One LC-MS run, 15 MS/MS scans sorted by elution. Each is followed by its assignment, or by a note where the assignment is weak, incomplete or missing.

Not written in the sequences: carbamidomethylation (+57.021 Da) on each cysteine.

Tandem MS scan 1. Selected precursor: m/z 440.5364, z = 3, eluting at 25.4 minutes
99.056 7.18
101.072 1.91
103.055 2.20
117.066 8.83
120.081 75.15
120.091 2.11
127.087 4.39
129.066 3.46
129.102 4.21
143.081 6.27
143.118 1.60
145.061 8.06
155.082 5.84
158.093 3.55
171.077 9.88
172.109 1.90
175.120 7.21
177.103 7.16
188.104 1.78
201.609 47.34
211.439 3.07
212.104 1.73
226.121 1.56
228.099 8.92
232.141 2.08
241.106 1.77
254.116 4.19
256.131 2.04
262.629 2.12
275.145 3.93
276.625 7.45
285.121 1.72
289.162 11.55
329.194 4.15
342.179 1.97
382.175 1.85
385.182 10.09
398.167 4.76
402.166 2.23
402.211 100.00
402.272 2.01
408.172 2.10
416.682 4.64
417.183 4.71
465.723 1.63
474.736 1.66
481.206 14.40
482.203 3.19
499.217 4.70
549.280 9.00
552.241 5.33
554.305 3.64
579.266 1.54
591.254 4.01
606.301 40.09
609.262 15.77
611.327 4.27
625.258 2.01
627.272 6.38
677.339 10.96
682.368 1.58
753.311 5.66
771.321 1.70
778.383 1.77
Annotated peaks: internal-AG-CO (101.072), a2+ (117.066), immonium F (120.081), internal-AG (129.066), internal-P[Oxidation]G-CO (143.081), b2+ (145.061), y1-NH3+ (158.093), internal-P[Oxidation]G (171.077), y1+ (175.120), y4++ (201.609), internal-P[Oxidation]GG (228.099), y2+ (232.141), y5++ (275.145), internal-GGP[Oxidation]G (285.121), y3+ (289.162), y4-NH3+ (385.182), internal-P[Oxidation]GGP[Oxidation]G (398.167), y4+ (402.211), y10-H2O++ (465.723), y10++ (474.736), internal-P[Oxidation]GGP[Oxidation]GT (499.217), y5+ (549.280), y13-H2O++ (579.266), y6+ (606.301), b8-H2O+ (625.258), y7+ (677.339), b10-H2O+ (753.311), y8+ (778.383)
What it could be:
#1 GSP[Oxidation]GGP[Oxidation]GTAGFP[Oxidation]GGR, 0.70

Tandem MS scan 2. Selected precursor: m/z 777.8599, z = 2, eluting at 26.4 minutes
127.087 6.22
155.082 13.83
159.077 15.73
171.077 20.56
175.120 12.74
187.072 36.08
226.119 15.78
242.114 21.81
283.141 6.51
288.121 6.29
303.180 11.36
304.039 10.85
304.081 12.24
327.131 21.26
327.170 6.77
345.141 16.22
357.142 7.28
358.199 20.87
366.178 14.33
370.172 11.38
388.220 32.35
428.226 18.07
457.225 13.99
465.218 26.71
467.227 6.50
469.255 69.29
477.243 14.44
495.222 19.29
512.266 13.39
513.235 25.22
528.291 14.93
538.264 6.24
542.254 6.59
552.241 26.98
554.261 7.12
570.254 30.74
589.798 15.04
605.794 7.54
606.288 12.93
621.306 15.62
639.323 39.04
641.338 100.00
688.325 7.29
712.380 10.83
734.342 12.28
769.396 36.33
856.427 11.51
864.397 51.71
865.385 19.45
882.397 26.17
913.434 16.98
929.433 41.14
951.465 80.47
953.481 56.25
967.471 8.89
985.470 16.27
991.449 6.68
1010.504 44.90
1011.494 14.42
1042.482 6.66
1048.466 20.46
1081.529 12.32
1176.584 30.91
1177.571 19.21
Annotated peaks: none made
What it could be: unidentified

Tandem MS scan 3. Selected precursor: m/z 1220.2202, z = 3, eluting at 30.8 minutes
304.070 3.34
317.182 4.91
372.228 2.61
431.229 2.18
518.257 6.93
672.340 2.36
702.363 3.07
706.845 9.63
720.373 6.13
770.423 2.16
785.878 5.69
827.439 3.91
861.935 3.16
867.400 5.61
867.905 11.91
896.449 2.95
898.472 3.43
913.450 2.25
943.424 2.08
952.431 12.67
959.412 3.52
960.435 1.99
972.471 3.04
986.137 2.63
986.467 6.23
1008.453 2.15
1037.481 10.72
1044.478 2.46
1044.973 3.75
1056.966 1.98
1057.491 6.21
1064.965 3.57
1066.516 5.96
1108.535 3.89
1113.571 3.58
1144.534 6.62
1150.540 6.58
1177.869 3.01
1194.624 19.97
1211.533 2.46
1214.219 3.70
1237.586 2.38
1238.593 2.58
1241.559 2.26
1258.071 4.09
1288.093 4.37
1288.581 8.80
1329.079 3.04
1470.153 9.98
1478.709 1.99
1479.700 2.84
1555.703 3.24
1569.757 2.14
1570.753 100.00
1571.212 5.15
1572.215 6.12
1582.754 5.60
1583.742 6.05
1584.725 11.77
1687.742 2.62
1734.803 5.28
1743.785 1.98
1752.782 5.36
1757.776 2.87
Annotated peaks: y6+ (518.257), b8-H2O+ (702.363), b8+ (720.373), b21++ (986.467), y21++ (1008.453), y22++ (1064.965), y12+ (1144.534), parent-H2O+++ (1214.219), y13-H2O+ (1241.559), b27++ (1258.071), y28++ (1329.079), y31++ (1470.153), b33++ (1571.212), y18+ (1687.742), y37-H2O++ (1743.785), y37++ (1752.782)
What it could be:
#1 GPP[Oxidation]GPQGLPGQP[Oxidation]GTAGEP[Oxidation]GRDGNP[Oxidation]GSDGQP[Oxidation]GRDGSP[Oxidation]GGK, 0.25

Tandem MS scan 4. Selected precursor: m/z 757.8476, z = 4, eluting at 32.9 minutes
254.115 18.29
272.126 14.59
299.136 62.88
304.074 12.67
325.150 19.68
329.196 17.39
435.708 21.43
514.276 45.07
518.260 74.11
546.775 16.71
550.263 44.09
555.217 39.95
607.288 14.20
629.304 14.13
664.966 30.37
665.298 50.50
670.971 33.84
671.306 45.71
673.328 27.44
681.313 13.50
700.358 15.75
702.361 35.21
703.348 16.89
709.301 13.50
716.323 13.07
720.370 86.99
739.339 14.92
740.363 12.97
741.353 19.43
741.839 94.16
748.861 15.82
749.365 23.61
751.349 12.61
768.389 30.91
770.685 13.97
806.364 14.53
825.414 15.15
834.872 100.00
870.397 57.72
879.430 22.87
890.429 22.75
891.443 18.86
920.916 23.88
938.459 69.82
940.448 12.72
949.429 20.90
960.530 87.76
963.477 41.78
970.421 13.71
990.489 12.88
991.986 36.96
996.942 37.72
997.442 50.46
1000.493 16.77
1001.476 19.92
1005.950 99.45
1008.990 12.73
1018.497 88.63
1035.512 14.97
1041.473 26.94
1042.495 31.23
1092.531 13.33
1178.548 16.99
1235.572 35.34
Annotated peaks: internal-P[Oxidation]GT-H2O (254.115), internal-P[Oxidation]GT (272.126), internal-P[Oxidation]GQ (299.136), b4+ (325.150), y3+ (329.196), y9++ (435.708), y5+ (514.276), b6+ (550.263), b7+ (607.288), y6+ (629.304), y21+++ (670.971), y21+++ 13C (671.306), b8-H2O+ (702.361), b8-NH3+ (703.348), y7+ (716.323), b8+ (720.370), y15++ (741.839), y16++ (806.364), y17++ (834.872), y9+ (870.397), b10+ (890.429), y19++ (920.916), y20++ (949.429), y21-H2O++ (996.942), y21-NH3++ (997.442), b11-H2O+ (1000.493), b11-NH3+ (1001.476), y21++ (1005.950), b11+ (1018.497), y11+ (1041.473)
What it could be:
#1 GPP[Oxidation]GPQGLP[Oxidation]GQP[Oxidation]GTAGEP[Oxidation]GRDGNPGSDGQPGR, 0.65

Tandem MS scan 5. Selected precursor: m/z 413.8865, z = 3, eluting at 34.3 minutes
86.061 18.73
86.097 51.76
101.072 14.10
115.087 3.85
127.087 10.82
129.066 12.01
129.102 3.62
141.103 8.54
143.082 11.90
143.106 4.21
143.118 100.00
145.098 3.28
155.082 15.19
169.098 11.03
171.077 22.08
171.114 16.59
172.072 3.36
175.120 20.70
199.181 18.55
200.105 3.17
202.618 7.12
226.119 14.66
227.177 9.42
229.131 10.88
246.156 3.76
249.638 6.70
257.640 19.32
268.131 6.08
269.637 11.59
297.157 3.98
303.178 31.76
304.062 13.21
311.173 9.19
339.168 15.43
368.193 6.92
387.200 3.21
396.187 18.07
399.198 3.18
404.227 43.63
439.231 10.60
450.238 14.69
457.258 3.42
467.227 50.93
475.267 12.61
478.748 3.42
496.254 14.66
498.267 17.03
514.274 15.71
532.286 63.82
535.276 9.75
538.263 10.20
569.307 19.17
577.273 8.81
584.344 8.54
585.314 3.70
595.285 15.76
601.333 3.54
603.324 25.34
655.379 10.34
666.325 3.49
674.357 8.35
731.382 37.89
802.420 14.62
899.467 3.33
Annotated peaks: immonium L/I (86.097), internal-AG-CO (101.072), internal-AA-CO (115.087), internal-GP-CO (127.087), internal-AG (129.066), internal-PA-CO (141.103), internal-AA (143.082), a2+ (143.118), internal-GP (155.082), internal-PA (169.098), internal-P[Oxidation]G (171.077), b2+ (171.114), y1+ (175.120), internal-AGA (200.105), y4++ (202.618), internal-GPA (226.119), y2-NH3+ (229.131), y2+ (246.156), y6-H2O++ (257.640), internal-P[Oxidation]GP (268.131), internal-PAGA (297.157), y3+ (303.178), internal-P[Oxidation]GPA (339.168), internal-PAGAA (368.193), y4-NH3+ (387.200), internal-P[Oxidation]GPAG (396.187), y4+ (404.227), y11++ (450.238), y5-H2O+ (457.258), internal-P[Oxidation]GPAGA (467.227), y5+ (475.267), y12++ (478.748), y6-H2O+ (514.274), y6+ (532.286), y13++ (535.276), y7-H2O+ (585.314), y7+ (603.324), y8+ (674.357), y9+ (731.382), y10+ (802.420), y11+ (899.467)
What it could be:
#1 GIP[Oxidation]GPAGAAGATGAR, 0.90
Elemental formula: C51H86N18O18
Matched intensity: 77%

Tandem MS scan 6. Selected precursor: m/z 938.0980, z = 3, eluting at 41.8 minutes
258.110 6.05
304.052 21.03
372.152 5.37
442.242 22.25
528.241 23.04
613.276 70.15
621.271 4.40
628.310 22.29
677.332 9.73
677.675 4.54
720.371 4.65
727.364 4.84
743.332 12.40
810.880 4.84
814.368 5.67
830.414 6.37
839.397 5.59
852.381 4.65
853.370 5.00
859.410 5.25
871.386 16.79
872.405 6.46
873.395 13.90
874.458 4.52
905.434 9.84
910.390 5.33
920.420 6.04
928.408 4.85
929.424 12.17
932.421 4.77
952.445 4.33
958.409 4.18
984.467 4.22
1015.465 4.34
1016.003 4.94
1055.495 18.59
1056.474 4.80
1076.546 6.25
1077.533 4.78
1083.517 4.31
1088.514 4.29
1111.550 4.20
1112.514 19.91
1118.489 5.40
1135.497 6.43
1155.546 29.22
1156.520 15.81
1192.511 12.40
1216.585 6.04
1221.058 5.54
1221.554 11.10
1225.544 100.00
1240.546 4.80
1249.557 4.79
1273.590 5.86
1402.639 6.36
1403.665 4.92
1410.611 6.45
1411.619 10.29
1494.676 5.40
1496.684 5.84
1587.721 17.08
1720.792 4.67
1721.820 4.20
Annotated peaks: internal-EQ (258.110), b4+ (372.152), y4+ (442.242), y11++ (528.241), y13++ (613.276), b7-H2O+ (621.271), y6+ (628.310), y7+ (743.332), y17++ (810.880), y8+ (814.368), y18++ (839.397), b9+ (853.370), y9+ (871.386), b10+ (910.390), parent-NH3+++ (932.421), y10+ (958.409), y11+ (1055.495), y12+ (1112.514), b12-NH3+ (1118.489), b12+ (1135.497), b13+ (1192.511), y26++ (1221.058), y26++ 13C (1221.554), y13+ (1225.544), y27++ (1249.557), b15+ (1402.639), y15+ (1410.611), y15+ 13C (1411.619), b17+ (1587.721)
What it could be:
#1 GEQGPP[Oxidation]GP[Oxidation]TGPQGPIGQP[Oxidation]GPSGADGEP[Oxidation]GPR, 0.45
#2 GEQGP[Oxidation]P[Oxidation]GPTGPQGPIGQP[Oxidation]GPSGADGEP[Oxidation]GPR, 0.20
Positional isomers that this scan does not fully resolve.

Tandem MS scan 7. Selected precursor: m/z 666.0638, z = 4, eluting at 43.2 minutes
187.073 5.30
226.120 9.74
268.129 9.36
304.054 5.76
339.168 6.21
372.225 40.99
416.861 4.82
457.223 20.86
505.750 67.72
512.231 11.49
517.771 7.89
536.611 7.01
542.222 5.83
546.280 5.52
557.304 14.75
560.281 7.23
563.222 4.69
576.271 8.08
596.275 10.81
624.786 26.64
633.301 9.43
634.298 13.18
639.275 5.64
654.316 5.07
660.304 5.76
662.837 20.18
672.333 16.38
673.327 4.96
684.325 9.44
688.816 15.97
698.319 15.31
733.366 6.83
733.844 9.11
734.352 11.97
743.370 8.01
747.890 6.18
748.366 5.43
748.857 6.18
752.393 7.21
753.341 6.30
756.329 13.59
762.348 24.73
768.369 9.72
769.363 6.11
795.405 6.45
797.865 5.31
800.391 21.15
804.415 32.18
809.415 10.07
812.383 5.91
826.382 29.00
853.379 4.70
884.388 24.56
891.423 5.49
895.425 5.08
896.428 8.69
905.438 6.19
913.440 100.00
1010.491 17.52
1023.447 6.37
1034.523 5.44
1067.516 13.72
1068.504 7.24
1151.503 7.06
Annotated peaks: internal-GE (187.073), internal-QP (226.120), internal-GPP[Oxidation] (268.129), internal-AGPP[Oxidation] (339.168), y4+ (372.225), y10++ (457.223), y11++ (505.750), internal-P[Oxidation]GADGQ (542.222), y6+ (557.304), b14++ (624.786), y7-H2O+ (654.316), b15++ (660.304), y7+ (672.333), b16++ (688.816), y8+ (743.370), b17-H2O++ (753.341), b8+ (756.329), b17++ (762.348), b18++ (797.865), y9+ (800.391), b19++ (826.382), b10+ (884.388), y10-H2O+ (895.425), y10+ (913.440), y11+ (1010.491), y12+ (1067.516), b13+ (1151.503)
What it could be:
#1 GAP[Oxidation]GDRGEAGPP[Oxidation]GPAGFAGPP[Oxidation]GADGQPGAK, 0.35

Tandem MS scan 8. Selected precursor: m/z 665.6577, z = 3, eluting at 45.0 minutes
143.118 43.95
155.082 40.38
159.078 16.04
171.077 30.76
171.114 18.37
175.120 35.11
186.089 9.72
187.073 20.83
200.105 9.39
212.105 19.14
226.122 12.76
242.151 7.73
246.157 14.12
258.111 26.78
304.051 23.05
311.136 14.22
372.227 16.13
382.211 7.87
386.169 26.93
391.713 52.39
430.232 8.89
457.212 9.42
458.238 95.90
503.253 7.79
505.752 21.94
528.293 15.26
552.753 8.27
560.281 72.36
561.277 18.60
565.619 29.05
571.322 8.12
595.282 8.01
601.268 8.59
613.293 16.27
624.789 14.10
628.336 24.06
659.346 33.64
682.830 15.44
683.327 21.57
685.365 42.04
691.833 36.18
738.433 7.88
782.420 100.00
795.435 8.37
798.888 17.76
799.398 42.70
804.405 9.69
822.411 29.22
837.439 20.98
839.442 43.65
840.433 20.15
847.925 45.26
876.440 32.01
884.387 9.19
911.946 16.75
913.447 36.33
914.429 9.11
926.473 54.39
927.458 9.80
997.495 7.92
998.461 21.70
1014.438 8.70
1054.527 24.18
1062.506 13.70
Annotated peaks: internal-AV-CO (143.118), internal-GP (155.082), a2+ (159.078), internal-P[Oxidation]G (171.077), internal-AV (171.114), y1+ (175.120), b2+ (187.073), internal-AGA (200.105), internal-GPG (212.105), b3+ (258.111), b5+ (386.169), y8++ (391.713), y4+ (458.238), y5+ (571.322), b8-H2O+ (595.282), b8+ (613.293), y6+ (628.336), y16-H2O++ (682.830), y16-NH3++ (683.327), y7+ (685.365), y16++ (691.833), y8+ (782.420), y9-NH3+ (822.411), y9+ (839.442), y10+ (926.473), y11+ (997.495), b13+ (998.461), y12+ (1054.527)
What it could be:
#1 GEAGAVGAP[Oxidation]GSAGASGPGGLPGER, 0.70

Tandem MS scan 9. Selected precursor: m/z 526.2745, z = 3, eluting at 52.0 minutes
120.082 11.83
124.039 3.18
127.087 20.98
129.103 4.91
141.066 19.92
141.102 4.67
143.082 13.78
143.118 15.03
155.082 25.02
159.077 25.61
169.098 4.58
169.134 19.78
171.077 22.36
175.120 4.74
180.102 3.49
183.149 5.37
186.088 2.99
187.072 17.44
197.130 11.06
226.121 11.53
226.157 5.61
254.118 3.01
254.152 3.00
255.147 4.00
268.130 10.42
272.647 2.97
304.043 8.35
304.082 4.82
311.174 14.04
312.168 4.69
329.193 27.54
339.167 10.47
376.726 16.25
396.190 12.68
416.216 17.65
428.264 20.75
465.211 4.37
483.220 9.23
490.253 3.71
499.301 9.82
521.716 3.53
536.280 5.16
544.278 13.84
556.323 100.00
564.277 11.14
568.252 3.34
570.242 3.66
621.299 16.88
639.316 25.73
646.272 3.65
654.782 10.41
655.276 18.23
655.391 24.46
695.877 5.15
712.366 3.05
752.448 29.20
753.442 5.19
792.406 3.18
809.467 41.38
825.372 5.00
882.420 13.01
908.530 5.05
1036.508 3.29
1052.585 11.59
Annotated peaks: internal-GP-CO (127.087), internal-PA-CO (141.102), internal-P[Oxidation]G-CO (143.082), internal-GP (155.082), a2+ (159.077), internal-PA (169.098), internal-PV-CO (169.134), internal-P[Oxidation]G (171.077), y1+ (175.120), b2+ (187.072), internal-PV (197.130), internal-GPA (226.121), internal-VGP (254.152), y2-NH3+ (255.147), internal-P[Oxidation]GP (268.130), internal-GPVG (311.174), y3-NH3+ (312.168), y3+ (329.193), internal-P[Oxidation]GPA (339.167), y8++ (376.726), internal-P[Oxidation]GPAG (396.190), y4+ (428.264), internal-P[Oxidation]GPAGS (483.220), y5+ (499.301), y6+ (556.323), y7+ (655.391), y16++ (695.877), y8+ (752.448), y9+ (809.467), b10+ (825.372), y10+ (908.530), y12+ (1052.585)
What it could be:
#1 GEP[Oxidation]GPAGSVGPVGAVGPR, 0.70

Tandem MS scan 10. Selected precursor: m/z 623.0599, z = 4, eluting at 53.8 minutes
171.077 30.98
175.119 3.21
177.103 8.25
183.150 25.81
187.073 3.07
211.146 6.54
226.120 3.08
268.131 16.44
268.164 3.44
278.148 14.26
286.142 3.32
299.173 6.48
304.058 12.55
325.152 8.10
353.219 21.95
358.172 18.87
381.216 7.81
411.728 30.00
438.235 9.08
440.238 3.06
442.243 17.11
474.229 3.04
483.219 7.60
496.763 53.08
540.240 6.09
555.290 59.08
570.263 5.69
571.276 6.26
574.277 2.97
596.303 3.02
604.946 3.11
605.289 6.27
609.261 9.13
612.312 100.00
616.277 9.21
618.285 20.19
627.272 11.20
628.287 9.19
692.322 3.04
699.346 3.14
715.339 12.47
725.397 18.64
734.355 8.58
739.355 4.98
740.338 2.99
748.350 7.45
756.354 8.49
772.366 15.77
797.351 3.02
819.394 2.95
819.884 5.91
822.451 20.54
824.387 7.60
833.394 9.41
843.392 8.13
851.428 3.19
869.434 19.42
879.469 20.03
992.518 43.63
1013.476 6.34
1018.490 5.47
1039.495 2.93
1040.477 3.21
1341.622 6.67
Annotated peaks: y1+ (175.119), y5++ (286.142), b9++ (411.728), b10++ (440.238), y4+ (474.229), b11++ (496.763), y5+ (571.276), b8+ (725.397), y16-H2O++ (740.338), b26+++ (772.366), y17-NH3++ (797.351), b9+ (822.451), b10+ (879.469), b11+ (992.518)
What it could be:
#1 GARGPTGKPGP[Oxidation]KGTSGGDGPP[Oxidation]GPP[Oxidation]GER, 0.25
#2 GARGPTGKPGPKGTSGGDGP[Oxidation]P[Oxidation]GPP[Oxidation]GER, 0.05
Positional isomers that this scan does not fully resolve.

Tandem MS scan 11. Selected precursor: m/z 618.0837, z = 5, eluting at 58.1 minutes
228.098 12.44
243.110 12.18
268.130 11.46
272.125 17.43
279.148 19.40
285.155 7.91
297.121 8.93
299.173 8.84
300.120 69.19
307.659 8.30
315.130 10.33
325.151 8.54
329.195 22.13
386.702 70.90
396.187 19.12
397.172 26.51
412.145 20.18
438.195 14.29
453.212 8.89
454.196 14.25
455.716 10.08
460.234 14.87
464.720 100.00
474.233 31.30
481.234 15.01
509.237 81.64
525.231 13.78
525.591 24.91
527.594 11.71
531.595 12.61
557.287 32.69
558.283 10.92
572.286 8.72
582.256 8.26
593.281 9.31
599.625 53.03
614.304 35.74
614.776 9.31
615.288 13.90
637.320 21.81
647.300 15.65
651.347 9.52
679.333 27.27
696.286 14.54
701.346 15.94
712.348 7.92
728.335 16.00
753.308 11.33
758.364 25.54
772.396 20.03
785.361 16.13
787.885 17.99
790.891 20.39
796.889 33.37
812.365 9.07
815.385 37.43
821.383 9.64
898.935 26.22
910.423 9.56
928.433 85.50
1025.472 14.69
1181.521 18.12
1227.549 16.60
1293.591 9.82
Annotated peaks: internal-P[Oxidation]GG (228.098), internal-P[Oxidation]GP (268.130), y5++ (279.148), internal-P[Oxidation]GE (300.120), y6++ (307.659), internal-P[Oxidation]GGS (315.130), internal-GPP[Oxidation]G (325.151), y3+ (329.195), internal-P[Oxidation]GPQ (396.187), internal-PP[Oxidation]GE (397.172), internal-P[Oxidation]GPQG (453.212), y10-H2O++ (455.716), y4+ (460.234), y10++ (464.720), internal-P[Oxidation]GPP[Oxidation]GA (509.237), y5+ (557.287), y6+ (614.304), internal-PQGFQG (615.288), y7+ (701.346), y8+ (758.364), y17++ (812.365), y9+ (815.385), y10-H2O+ (910.423), y10+ (928.433), y13+ (1227.549)
What it could be:
#1 GLP[Oxidation]GPP[Oxidation]GAP[Oxidation]GPQGFQGPP[Oxidation]GEP[Oxidation]GEP[Oxidation]GGSGPMGPR, 0.35

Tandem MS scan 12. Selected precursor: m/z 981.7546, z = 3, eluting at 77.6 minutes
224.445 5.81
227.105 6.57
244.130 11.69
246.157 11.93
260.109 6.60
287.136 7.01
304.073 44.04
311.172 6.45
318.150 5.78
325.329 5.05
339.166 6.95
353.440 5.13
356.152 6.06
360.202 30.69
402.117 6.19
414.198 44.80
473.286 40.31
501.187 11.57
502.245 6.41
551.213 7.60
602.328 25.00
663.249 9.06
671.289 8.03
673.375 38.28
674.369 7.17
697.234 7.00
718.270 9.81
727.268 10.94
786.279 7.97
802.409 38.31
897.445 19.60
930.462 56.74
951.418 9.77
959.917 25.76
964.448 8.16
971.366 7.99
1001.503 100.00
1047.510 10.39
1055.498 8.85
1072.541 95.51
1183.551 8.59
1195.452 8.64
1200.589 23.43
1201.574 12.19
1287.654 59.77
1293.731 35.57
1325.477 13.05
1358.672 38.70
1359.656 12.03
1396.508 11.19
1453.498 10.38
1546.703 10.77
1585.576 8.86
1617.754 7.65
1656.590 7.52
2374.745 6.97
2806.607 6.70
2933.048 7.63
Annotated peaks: y2+ (246.157), internal-MAG (260.109), internal-ASQ (287.136), y3+ (360.202), y4+ (473.286), y5+ (602.328), b11++ (663.249), y6+ (673.375), b13-H2O++ (718.270), b13++ (727.268), y7+ (802.409), y8+ (930.462), b18++ (971.366), y9+ (1001.503), y10-NH3+ (1055.498), y10+ (1072.541), y11-NH3+ (1183.551), y11+ (1200.589), y12+ (1287.654), b11+ (1325.477), y13+ (1358.672), b12+ (1396.508), y15+ (1546.703), y16+ (1617.754)
What it could be:
#1 KQDDADQDM[Oxidation]MMAGMASQAAQEAELNAR at M+1, 0.45
#2 KQDDADQDMM[Oxidation]MAGMASQAAQEAELNAR at M+1, 0.25
#3 KQDDADQDMMM[Oxidation]AGMASQAAQEAELNAR at M+1, 0.25
Positional isomers that this scan does not fully resolve.

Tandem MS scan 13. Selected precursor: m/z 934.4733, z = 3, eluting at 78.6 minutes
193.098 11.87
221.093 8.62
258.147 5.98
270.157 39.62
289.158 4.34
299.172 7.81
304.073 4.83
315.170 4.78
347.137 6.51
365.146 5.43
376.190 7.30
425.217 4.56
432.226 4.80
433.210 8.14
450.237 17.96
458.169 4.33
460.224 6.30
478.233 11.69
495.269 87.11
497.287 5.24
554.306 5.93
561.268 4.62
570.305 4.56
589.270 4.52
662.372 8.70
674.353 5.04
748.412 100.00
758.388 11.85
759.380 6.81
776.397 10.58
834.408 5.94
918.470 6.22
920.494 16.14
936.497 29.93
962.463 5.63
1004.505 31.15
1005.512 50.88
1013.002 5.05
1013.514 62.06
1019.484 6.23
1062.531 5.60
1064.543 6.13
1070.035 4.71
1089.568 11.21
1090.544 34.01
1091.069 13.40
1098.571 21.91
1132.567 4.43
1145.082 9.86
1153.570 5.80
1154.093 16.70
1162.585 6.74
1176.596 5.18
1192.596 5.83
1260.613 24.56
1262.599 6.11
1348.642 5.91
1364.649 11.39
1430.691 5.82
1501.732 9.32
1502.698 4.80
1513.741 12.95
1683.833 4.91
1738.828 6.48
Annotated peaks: a2+ (193.098), b2+ (221.093), internal-SGL (258.147), internal-GLQ (299.172), b4-H2O+ (347.137), b4+ (365.146), a5+ (450.237), b5-H2O+ (460.224), b5+ (478.233), y5+ (497.287), y6+ (554.306), b6-NH3+ (589.270), b8-H2O+ (758.388), b8-NH3+ (759.380), b8+ (776.397), y10+ (936.497), y22-H2O++ (1004.505), y22++ (1013.514), y12+ (1064.543), y23++ (1070.035), y24-H2O++ (1089.568), y24++ (1098.571), y25-H2O++ (1153.570), y25-NH3++ (1154.093), y25++ (1162.585), y13+ (1192.596), y15+ (1364.649), y16+ (1501.732)
What it could be:
#1 GYSGLQGLP[Oxidation]GLAGLHGDQGAP[Oxidation]GP[Oxidation]VGPAGPR, 0.35

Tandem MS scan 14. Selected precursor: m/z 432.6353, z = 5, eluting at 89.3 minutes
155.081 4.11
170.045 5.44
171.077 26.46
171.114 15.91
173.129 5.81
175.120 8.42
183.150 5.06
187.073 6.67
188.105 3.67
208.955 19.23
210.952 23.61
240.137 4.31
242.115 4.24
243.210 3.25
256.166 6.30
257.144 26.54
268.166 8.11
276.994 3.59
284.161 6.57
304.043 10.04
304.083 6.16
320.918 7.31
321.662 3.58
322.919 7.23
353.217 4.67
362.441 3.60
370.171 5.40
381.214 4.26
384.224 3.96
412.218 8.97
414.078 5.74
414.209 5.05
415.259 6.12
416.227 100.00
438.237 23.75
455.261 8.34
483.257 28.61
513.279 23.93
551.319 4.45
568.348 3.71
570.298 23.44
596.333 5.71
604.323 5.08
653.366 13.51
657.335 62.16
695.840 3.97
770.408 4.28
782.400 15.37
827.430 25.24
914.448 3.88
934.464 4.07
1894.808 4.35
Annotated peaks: internal-GP (155.081), internal-P[Oxidation]G (171.077), b2+ (171.114), y1+ (175.120), internal-GE (187.073), internal-SGP (242.115), a3+ (256.166), y5++ (257.144), internal-GPL (268.166), b3+ (284.161), internal-P[Oxidation]GPL (381.214), internal-P[Oxidation]GIAG (412.218), y4+ (416.227), internal-P[Oxidation]GPLG (438.237), internal-P[Oxidation]GIAGA (483.257), y5+ (513.279), internal-P[Oxidation]GPLGI (551.319), y6+ (570.298), y13++ (604.323), b8+ (653.366), y7+ (657.335), y8+ (770.408), y9+ (827.430)
What it could be:
#1 GLP[Oxidation]GIAGALGEP[Oxidation]GPLGISGPP[Oxidation]GAR, 0.35

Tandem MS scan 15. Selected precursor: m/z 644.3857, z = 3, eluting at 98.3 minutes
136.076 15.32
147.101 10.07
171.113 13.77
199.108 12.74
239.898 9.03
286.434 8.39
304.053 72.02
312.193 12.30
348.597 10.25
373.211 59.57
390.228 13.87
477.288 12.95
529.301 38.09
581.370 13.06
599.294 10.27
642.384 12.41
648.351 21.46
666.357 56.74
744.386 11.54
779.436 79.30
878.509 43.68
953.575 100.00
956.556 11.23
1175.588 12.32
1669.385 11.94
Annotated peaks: internal-LG (171.113), internal-PT (199.108), internal-PTI (312.193), y3+ (373.211), b7++ (390.228), y9++ (477.288), y5+ (529.301), internal-PTILGV (581.370), y6+ (642.384), b6-H2O+ (648.351), b6+ (666.357), b7+ (779.436), b8+ (878.509), y9+ (953.575)
What it could be:
#1 HTQLSVLVVPTILGVPEK at M+1, 0.90
Elemental formula: C89H152N22O25
Matched intensity: 73%

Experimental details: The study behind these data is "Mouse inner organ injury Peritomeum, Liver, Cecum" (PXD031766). In terms of species, the sample is from Mus musculus. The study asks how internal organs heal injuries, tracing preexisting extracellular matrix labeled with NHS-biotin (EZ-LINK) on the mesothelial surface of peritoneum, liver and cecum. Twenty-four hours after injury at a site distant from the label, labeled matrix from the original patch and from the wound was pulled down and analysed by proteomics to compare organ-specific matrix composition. The sample: strain: C57BL/6J; genotype: wild type; material: peritoneum; site: original labeled patch; treatment: surface matrix labeling with NHS-biotin and distant injury; time: 24 hours post injury; extract: streptavidin pulldown of biotin-labeled matrix. Peptides were produced with trypsin as the protease. Acquisition details: instrument Q Exactive HF, fragmentation HCD.